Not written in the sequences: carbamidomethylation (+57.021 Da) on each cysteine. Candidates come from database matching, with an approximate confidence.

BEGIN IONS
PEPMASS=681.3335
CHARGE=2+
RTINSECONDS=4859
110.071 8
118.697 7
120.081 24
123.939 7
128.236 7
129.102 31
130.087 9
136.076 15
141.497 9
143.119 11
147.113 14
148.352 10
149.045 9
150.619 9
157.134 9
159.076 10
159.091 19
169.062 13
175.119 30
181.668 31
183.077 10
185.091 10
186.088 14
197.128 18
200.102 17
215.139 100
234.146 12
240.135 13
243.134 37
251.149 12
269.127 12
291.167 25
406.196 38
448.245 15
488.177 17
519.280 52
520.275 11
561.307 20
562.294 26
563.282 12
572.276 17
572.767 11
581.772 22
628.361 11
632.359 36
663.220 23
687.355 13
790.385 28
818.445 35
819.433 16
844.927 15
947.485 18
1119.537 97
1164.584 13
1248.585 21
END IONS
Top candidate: LEGDEWIIN(deam)GSK
Reliability: firm
PTMs: deamidation on N9
Chemical formula: C60H92N14O22
Monoisotopic mass: 1360.6511 Da
Precursor error: +1.0 ppm
Explained intensity: 50%
Backbone bonds with an ion: 10 of 11
From protein: Possible acyl-CoA dehydrogenase FadE19 (MMGC) (fadE19, I6Y0W5)
Location: 151-162
Precursor neutral mass: 1360.652 Da
Residues the ladder does not order: G3-D4
Annotated peaks: [(129.102, "y1-H2O"), (130.087, "y1-NH3"), (147.113, "y1"), (159.091, "imm(W)"), (215.139, "a2"), (234.146, "y2"), (243.134, "b2"), (291.167, "y3"), (406.196, "y4"), (488.177, "internal GDEW"), (519.280, "y5"), (632.359, "y6"), (818.445, "y7"), (947.485, "y8"), (1119.537, "y10"), (1248.585, "y11")]

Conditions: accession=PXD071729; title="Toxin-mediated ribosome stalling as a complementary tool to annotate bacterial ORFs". The sample was prepared from Mycobacterium tuberculosis H37Rv. Peptides were generated by digestion with trypsin. Instrument of acquisition: Orbitrap Eclipse.